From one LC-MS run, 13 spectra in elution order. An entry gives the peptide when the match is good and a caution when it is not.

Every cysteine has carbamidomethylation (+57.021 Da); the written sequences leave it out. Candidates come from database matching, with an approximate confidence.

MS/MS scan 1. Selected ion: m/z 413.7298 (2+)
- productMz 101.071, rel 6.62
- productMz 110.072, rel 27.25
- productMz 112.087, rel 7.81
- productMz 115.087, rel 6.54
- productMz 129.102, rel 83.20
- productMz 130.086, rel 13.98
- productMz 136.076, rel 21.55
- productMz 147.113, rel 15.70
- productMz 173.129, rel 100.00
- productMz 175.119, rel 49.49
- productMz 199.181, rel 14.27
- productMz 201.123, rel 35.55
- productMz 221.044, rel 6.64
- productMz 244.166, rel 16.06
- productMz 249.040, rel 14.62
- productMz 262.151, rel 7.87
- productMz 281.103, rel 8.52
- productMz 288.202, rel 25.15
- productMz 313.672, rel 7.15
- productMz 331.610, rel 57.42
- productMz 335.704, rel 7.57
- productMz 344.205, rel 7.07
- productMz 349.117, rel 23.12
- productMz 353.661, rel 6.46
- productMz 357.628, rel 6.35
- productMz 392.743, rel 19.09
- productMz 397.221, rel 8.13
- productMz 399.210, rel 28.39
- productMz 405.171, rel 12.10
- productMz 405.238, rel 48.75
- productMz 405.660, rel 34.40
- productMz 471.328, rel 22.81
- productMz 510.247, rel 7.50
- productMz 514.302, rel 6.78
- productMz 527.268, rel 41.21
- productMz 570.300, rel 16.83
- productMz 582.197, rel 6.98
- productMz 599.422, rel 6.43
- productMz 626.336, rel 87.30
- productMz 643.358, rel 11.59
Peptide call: SIVQHSR (confidence 0.90)
Modified residues: none | Precursor mass error: -0.8 ppm | Neutral mass: 825.445 Da
Peak labels: 173.129 a2, 626.336 y5, 175.119 y1, 527.268 y4, 201.123 b2, 399.210 y3, 110.072 immonium H, 262.151 y2, 112.087 immonium R-NH3, 510.247 y4-NH3, 313.672 y5++, 101.071 immonium Q

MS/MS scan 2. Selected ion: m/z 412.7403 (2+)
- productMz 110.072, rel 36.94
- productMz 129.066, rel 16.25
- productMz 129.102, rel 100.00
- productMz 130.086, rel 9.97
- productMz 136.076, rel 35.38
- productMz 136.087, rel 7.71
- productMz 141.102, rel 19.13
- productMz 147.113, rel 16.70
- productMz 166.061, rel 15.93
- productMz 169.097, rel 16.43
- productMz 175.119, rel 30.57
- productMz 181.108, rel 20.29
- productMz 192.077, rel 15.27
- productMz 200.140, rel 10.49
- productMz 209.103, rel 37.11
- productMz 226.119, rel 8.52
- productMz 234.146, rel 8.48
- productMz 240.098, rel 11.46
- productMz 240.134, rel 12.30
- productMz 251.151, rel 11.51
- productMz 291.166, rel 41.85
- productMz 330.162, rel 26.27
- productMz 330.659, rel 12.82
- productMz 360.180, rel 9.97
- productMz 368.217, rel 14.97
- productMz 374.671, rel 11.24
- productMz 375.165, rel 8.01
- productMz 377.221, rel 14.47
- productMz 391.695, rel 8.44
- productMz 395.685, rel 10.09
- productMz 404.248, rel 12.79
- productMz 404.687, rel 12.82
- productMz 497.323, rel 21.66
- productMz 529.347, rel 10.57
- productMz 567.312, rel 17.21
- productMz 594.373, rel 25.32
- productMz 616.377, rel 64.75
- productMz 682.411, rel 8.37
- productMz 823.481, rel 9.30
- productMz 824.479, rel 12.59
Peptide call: AHSILQR (confidence 0.80)
Neutral mass: 823.466 Da
Peak labels: 616.377 y5, 209.103 b2, 110.072 immonium H, 175.119 y1, 181.108 a2, 368.217 y6-H2O++, 377.221 y6++, 824.479 parent, 529.347 y4

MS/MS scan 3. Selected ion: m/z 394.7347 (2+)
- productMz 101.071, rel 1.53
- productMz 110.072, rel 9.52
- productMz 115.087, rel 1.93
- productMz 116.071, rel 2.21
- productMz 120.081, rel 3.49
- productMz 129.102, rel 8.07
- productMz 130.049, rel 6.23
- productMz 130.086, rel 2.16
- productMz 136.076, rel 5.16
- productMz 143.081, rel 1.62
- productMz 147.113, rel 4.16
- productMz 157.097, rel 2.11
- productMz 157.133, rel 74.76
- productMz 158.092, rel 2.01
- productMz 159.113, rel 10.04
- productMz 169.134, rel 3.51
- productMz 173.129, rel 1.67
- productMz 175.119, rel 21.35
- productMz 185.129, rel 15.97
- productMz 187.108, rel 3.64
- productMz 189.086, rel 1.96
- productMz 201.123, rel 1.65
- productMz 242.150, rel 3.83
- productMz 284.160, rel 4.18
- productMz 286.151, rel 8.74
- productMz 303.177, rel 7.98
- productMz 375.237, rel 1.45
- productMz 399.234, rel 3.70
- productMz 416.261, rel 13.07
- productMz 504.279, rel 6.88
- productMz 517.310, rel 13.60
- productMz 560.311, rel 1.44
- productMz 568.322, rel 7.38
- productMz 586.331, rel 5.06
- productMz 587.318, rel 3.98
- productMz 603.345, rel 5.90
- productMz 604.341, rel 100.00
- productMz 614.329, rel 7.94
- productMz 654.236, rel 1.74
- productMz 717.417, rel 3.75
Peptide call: ALSTLQR (confidence 0.95)
Modified residues: none | Precursor mass error: -0.4 ppm | Neutral mass: 787.455 Da
Peak labels: 604.341 y5, 157.133 a2, 175.119 y1, 185.129 b2, 517.310 y4, 416.261 y3, 286.151 y2-NH3, 303.177 y2, 586.331 y5-H2O, 587.318 y5-NH3, 242.150 internal LQ, 399.234 y3-NH3, 158.092 y1-NH3, 189.086 internal ST, 173.129 internal LS-CO, 201.123 internal LS, 101.071 immonium Q

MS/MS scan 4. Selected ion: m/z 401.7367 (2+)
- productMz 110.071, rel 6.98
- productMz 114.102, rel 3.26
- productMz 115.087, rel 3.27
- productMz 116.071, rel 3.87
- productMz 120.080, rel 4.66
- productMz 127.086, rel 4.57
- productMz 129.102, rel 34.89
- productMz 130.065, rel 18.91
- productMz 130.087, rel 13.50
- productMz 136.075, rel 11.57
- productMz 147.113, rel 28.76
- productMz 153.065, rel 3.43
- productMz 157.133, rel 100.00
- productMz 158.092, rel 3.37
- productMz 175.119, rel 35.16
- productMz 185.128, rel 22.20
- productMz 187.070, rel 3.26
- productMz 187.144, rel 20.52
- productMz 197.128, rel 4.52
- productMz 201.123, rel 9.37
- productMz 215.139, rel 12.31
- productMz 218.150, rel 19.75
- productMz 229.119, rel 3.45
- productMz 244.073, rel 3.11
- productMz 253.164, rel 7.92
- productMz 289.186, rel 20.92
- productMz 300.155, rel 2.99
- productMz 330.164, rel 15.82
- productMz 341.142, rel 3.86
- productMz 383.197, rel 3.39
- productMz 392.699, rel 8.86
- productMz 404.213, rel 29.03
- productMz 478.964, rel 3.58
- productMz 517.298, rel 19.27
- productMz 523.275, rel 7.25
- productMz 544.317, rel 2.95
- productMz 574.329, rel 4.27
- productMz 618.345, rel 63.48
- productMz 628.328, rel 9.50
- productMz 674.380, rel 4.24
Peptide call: ALTLDAAK (confidence 0.95)
Modified residues: none | Precursor mass error: -1.0 ppm | Neutral mass: 801.459 Da
Peak labels: 157.133 a2, 618.345 y6, 129.102 y1-H2O, 404.213 y4, 147.113 y1, 185.128 b2, 289.186 y3, 187.144 internal LT-CO, 218.150 y2, 517.298 y5, 330.164 internal TLD, 130.087 y1-NH3, 215.139 internal LT, 201.123 y2-NH3, 197.128 internal LT-H2O, 229.119 internal LD, 187.070 internal DA, 300.155 internal LDA

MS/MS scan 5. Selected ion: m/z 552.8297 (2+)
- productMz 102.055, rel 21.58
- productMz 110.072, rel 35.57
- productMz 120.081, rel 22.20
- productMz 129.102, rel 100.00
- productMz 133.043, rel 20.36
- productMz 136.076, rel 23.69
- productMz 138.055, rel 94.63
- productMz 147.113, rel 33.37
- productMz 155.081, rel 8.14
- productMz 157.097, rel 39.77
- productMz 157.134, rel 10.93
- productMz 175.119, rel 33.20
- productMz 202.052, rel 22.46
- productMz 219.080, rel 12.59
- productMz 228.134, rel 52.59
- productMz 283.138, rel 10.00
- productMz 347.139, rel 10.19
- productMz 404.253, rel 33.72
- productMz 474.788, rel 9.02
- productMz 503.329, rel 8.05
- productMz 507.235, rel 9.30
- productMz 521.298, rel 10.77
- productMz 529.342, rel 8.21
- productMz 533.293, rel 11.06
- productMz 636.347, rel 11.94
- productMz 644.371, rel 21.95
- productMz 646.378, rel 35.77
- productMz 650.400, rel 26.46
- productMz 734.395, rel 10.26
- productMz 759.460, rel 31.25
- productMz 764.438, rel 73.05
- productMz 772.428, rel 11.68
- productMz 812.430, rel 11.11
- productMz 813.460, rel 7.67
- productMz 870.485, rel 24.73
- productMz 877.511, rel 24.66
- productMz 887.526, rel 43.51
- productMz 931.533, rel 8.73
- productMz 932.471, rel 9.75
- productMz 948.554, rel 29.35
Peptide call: unidentified
Neutral mass: 1103.645 Da

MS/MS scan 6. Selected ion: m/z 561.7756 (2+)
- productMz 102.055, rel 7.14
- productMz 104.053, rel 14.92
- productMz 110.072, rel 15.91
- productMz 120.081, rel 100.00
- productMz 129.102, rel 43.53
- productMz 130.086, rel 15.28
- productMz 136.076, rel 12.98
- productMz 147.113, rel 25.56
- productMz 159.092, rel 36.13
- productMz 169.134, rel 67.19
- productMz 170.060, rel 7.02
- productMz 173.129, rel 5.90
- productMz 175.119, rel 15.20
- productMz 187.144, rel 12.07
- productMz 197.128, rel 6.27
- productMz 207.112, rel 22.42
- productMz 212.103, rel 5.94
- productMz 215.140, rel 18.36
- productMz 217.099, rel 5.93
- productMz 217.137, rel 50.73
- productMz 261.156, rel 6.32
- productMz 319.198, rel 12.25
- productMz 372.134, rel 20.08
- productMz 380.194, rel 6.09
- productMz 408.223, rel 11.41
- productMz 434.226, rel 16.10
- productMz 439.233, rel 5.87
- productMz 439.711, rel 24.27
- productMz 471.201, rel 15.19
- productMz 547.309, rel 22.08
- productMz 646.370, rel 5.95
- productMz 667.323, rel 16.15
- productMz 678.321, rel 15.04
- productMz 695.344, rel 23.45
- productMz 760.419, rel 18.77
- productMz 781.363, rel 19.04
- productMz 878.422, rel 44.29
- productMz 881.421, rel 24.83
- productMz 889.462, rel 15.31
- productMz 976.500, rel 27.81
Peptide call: IMPNCVFNK (confidence 0.95)
Modified residues: only the fixed ones | Precursor mass error: +0.4 ppm | Neutral mass: 1121.537 Da
Peak labels: 120.081 immonium F, 217.137 a2, 878.422 y7, 129.102 y1-H2O, 147.113 y1, 439.711 y7++, 372.134 internal PNC, 781.363 y6, 667.323 y5, 130.086 y1-NH3, 471.201 internal PNCV, 104.053 immonium M, 408.223 y3, 261.156 y2

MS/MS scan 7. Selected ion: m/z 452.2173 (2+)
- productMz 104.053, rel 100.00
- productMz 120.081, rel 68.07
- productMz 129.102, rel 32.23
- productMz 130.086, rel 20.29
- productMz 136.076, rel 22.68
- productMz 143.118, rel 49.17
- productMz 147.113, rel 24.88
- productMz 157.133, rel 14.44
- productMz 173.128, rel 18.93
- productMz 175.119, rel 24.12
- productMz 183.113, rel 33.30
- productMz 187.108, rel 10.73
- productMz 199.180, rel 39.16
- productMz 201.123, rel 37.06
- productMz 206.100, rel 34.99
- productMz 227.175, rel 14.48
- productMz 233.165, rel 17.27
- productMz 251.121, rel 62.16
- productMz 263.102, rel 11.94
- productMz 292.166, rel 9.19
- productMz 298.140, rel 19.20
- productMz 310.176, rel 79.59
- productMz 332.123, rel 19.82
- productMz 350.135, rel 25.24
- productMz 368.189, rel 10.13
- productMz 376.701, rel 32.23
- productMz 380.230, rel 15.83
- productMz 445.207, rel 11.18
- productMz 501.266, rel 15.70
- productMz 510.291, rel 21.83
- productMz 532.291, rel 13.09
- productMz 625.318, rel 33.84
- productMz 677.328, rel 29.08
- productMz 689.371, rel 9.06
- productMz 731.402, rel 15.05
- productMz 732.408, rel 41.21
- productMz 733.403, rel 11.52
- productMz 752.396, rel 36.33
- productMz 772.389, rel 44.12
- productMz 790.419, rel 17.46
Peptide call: MFDSIYK (confidence 0.95)
Modified residues: none | Precursor mass error: -0.8 ppm | Protein match: Dynamin-related protein (SHCRBa_165_I15_R_180, A0A059Q333) | Neutral mass: 902.420 Da
Peak labels: 104.053 immonium M, 310.176 y2, 120.081 immonium F, 251.121 a2, 772.389 y6, 201.123 internal SI, 625.318 y5, 183.113 internal SI-H2O, 129.102 y1-H2O, 350.135 internal FDS, 147.113 y1, 136.076 immonium Y, 510.291 y4, 130.086 y1-NH3, 332.123 internal FDS-H2O, 173.128 internal SI-CO, 263.102 internal FD, 292.166 y2-H2O

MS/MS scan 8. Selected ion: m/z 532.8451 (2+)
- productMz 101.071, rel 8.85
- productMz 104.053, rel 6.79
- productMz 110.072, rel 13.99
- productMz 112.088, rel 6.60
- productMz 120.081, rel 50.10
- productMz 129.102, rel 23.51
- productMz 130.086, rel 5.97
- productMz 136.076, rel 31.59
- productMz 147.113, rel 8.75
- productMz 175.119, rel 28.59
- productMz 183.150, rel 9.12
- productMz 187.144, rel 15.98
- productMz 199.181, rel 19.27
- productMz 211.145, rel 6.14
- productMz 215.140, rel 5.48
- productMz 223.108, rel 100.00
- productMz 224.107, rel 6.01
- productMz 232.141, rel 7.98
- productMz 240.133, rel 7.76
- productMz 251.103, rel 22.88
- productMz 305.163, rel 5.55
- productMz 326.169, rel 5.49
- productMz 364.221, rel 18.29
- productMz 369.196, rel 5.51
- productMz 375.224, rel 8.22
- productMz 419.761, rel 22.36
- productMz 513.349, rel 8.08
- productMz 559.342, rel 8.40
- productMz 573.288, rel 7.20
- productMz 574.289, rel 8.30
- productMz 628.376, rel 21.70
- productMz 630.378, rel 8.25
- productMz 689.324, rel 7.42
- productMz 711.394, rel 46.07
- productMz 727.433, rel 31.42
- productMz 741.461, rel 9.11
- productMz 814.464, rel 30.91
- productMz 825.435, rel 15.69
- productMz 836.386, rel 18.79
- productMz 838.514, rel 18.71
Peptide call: no reliable match
Neutral mass: 1063.676 Da

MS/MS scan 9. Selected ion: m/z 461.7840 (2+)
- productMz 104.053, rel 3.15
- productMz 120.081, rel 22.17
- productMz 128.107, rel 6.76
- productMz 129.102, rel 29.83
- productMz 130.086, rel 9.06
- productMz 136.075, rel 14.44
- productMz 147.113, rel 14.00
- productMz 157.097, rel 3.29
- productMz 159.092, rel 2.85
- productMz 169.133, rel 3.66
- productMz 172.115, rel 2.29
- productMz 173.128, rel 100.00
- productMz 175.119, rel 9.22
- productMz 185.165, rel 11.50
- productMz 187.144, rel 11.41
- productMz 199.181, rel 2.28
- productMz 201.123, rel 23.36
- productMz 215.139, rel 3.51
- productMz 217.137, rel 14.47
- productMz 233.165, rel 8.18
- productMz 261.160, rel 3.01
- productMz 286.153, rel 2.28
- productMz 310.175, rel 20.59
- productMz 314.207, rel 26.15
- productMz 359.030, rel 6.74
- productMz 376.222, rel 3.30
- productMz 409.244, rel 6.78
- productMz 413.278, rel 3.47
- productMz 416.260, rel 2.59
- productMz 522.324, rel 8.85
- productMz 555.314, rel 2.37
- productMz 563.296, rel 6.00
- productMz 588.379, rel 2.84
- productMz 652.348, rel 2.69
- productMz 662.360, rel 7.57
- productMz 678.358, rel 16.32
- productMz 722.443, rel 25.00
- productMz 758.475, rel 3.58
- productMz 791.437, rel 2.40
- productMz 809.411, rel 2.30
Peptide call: SISLLVYK (confidence 0.90)
Modified residues: none | Precursor mass error: -0.1 ppm | Neutral mass: 921.553 Da
Peak labels: 173.128 a2, 129.102 y1-H2O, 314.207 internal ISL, 722.443 y6, 201.123 b2, 310.175 y2, 136.075 immonium Y, 147.113 y1, 130.086 y1-NH3, 522.324 y4, 409.244 y3, 413.278 internal SLLV, 376.222 internal LVY

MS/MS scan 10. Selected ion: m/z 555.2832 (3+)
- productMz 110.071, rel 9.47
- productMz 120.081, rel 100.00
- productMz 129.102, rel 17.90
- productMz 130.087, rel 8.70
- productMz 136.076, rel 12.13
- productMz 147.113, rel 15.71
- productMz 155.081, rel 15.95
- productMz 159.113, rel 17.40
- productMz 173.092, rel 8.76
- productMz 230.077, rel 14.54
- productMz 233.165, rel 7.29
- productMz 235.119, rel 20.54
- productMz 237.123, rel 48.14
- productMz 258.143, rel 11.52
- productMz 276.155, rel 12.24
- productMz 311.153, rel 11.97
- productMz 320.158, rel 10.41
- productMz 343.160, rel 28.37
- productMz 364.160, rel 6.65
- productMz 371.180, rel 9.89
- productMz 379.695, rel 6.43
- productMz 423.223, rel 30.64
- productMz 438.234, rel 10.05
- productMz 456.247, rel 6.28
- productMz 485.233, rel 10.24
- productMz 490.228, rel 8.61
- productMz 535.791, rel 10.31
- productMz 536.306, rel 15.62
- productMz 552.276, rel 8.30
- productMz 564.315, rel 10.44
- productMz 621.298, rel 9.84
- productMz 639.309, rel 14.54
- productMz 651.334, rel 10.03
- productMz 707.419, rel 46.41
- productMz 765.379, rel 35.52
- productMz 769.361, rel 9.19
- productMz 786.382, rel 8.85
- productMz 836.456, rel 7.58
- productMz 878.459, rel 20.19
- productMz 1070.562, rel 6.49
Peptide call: unknown
Neutral mass: 1662.828 Da

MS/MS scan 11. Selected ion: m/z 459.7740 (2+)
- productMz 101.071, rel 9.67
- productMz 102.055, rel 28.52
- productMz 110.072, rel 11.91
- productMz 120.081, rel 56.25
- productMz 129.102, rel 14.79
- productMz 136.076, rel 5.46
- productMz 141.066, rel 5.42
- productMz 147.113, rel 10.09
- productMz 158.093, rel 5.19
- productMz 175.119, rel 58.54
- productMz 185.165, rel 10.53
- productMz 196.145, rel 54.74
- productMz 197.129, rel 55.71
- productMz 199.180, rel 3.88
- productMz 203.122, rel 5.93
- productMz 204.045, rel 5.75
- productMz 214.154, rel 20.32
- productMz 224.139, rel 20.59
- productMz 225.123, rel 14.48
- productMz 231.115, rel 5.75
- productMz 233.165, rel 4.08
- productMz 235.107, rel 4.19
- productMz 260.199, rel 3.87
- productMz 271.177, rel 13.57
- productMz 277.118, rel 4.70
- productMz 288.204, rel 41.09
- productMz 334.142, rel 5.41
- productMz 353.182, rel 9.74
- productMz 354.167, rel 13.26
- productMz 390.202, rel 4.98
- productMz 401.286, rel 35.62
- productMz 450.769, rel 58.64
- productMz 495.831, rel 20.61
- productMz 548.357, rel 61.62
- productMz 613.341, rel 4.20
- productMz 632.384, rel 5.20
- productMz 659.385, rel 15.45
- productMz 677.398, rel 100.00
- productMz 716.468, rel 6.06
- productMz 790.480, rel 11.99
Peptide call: QLEFLLR (confidence 0.98)
Modified residues: none | Precursor mass error: -0.0 ppm | Neutral mass: 917.533 Da
Peak labels: 677.398 y5, 548.357 y4, 450.769 parent-H2O++, 175.119 y1, 120.081 immonium F, 288.204 y2, 401.286 y3, 102.055 immonium E, 224.139 b2-H2O, 214.154 a2, 659.385 y5-H2O, 225.123 b2-NH3, 271.177 y2-NH3, 354.167 b3-NH3, 790.480 y6, 353.182 b3-H2O, 101.071 a1, 158.093 y1-NH3, 390.202 internal LEF, 277.118 internal EF, 613.341 b5-H2O

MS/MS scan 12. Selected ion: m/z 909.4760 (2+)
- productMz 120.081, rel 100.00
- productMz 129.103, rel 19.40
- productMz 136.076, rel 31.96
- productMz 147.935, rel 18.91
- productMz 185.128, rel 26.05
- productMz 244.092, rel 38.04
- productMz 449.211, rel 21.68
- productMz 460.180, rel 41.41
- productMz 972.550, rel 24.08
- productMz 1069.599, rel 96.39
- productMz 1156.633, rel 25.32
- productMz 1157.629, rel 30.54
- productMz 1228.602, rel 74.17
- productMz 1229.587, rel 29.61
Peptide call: LAFSQDSPPISIICAAK (confidence 0.90)
Modified residues: only the fixed ones | Precursor mass error: -1.0 ppm | Protein match: glutamate--tRNA ligase (SHCRBa_185_C01_R_10, A0A059Q371) | Neutral mass: 1816.937 Da
Peak labels: 120.081 immonium F, 1069.599 y10, 244.092 internal QD, 1157.629 y11 isotope, 185.128 b2, 1156.633 y11, 972.550 y9, 449.211 y4, 129.103 y1-H2O

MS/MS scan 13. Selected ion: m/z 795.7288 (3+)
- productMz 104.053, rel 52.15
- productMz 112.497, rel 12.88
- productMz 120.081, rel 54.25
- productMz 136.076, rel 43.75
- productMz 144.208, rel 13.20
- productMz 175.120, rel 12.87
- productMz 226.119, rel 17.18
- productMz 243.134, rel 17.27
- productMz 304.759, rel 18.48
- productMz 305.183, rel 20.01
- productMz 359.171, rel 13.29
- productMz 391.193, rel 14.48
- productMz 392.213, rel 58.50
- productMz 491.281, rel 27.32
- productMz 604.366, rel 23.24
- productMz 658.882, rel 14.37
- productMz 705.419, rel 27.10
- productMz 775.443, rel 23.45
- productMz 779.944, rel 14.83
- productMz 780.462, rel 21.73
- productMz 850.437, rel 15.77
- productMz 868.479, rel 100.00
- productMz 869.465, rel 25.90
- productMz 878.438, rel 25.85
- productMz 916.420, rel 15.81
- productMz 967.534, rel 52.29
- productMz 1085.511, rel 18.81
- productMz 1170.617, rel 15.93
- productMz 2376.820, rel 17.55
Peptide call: LEQEASENLGMAMIYTLVSSAK (confidence 0.90)
Modified residues: none | Precursor mass error: +1.8 ppm | Neutral mass: 2384.165 Da
Peak labels: 868.479 y8, 392.213 y4, 104.053 immonium M, 136.076 immonium Y, 491.281 y5, 705.419 y7, 604.366 y6, 305.183 y3, 243.134 b2

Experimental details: Proteins were proteolysed with trypsin. The peptides were measured on Q Exactive.